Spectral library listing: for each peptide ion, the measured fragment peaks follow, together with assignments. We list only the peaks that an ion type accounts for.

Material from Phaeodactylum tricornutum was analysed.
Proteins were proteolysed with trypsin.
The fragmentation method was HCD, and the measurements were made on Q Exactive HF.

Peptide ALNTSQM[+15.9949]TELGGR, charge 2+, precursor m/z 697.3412
157.134 733 a2
158.093 146 y1-17
175.119 999 y1
185.129 390 b2
289.161 551 y3
402.246 223 y4
632.332 173 y6
715.373 175 y7-64
779.371 176 y7
907.440 113 y8
930.464 721 y9-64
1031.506 212 y10-64
1145.561 216 y11-64
Confidence in the match: 0.99